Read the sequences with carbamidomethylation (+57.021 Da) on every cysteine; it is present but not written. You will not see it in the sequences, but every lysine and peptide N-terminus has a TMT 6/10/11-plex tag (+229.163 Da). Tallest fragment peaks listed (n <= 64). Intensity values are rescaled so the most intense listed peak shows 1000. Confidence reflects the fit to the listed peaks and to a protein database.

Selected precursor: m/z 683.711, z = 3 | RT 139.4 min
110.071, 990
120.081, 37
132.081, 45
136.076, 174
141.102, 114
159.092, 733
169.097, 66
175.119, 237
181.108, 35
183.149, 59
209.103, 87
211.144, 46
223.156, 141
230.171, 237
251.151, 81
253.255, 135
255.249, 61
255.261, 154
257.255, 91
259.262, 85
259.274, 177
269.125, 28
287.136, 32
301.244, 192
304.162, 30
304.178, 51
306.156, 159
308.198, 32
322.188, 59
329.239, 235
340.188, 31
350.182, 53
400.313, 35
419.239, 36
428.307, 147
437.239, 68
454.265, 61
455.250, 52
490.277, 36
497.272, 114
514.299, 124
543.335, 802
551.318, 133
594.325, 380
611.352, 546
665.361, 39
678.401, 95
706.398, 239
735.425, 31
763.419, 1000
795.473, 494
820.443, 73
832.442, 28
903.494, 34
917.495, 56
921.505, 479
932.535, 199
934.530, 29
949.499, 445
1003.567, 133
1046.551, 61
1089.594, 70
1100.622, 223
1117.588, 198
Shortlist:
1. VVDYGWPAHLAPPLER (0.99)
PTMs: only the fixed ones
Molecular formula: C94[13C]4H146N23[15N]O24
Calculated mass: 2048.1046 Da
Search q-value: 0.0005
Species: Mytilus galloprovincialis
Order not fixed by the main ion series: L10-A11, P13-L14
Annotated peaks:
- 110.071: immonium H
- 136.076: immonium Y
- 141.102: internal-PA-CO
- 159.092: immonium W
- 169.097: internal-PA
- 175.119: y1
- 181.108: internal-AH-CO
- 183.149: internal-PL-CO
- 209.103: internal-AH
- 211.144: internal-PL
- 223.156: internal-HL-CO
- 230.171: intact tag
- 251.151: internal-HL
- 287.136: y2-NH3
- 301.244: a1
- 304.162: y2
- 306.156: internal-PAH
- 308.198: internal-PPL
- 322.188: internal-AHL
- 329.239: b1
- 340.188: internal-PLE
- 400.313: a2
- 419.239: internal-PAHL
- 428.307: b2
- 437.239: internal-PPLE
- 490.277: internal-PAHLA
- 497.272: y4-NH3
- 514.299: y4
- 543.335: b3
- 594.325: y5-NH3
- 611.352: y5
- 665.361: y6-NH3
- 678.401: a4
- 706.398: b4
- 735.425: a5
- 763.419: b5
- 795.473: y7
- 921.505: a6
- 932.535: y8
- 949.499: b6
- 1003.567: y9
- 1046.551: b7
- 1089.594: a8
- 1100.622: y10
- 1117.588: b8

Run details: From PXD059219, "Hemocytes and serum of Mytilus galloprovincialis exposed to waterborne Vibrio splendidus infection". The material is from Mytilus galloprovincialis. Mediterranean mussels were challenged with waterborne Vibrio splendidus for 24 hours and hemolymph proteomes were compared with unchallenged controls. Hemocytes and serum were analysed separately, each as a TMT 10-plex of 5 control and 5 infected pools, fractionated into 8 high-pH fractions. Sample conditions: run type: fraction series; material: hemocytes; tmt mix: 5 control and 5 Vibrio splendidus infected pools; fraction: high pH fraction 6. Protease for the digest: trypsin. What were the spectra measured on? LTQ Orbitrap Elite.